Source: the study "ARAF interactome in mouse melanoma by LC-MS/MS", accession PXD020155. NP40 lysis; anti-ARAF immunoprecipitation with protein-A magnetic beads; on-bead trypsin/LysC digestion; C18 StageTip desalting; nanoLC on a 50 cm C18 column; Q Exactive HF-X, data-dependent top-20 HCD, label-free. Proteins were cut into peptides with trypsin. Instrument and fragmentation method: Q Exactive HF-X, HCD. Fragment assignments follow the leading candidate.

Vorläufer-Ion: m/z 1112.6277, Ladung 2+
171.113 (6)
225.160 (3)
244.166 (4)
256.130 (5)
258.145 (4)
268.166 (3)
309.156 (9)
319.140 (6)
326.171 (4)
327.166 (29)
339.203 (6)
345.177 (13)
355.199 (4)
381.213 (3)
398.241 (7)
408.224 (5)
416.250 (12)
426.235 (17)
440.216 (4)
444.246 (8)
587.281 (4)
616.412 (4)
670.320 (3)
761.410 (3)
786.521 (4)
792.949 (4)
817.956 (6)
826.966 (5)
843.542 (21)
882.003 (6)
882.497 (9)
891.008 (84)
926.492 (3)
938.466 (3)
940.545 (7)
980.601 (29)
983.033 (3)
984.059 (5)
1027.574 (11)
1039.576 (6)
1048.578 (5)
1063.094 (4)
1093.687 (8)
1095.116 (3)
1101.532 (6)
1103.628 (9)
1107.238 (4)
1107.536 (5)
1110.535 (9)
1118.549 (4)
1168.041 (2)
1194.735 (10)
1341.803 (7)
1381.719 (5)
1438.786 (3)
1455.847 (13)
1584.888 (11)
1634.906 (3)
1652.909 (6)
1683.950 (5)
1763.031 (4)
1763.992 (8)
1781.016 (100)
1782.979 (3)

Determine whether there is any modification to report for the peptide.
No modifications to list.

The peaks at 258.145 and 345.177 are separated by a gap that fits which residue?
The residue matching the gap of 87.032 is serine (S), residue mass 87.032.

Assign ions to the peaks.
171.113	b2
258.145	b3
326.171	int(PVE)
327.166	b4-H2O
345.177	b4
416.250	a5
426.235	b5-H2O
440.216	int(PVEN)
444.246	b5
587.281	int(PVENF)
616.412	y5
786.521	y7
792.949	y14^2
843.542	y8
882.003	y16-H2O^2
882.497	y16-NH3^2
891.008	y16^2
926.492	b18^2
940.545	y17^2
980.601	y9
983.033	b19^2
984.059	y18^2
1027.574	y19^2
1039.576	b20^2
1063.094	y20^2
1093.687	y10
1103.628	precursor-H2O^2
1194.735	y11
1341.803	y12
1381.719	b13
1455.847	y13
1584.888	y14
1683.950	y15
1763.992	y16-NH3
1781.016	y16

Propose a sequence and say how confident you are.
VASSVPVENFTIHGGLSRILK
Confidence: firm
Could also be: none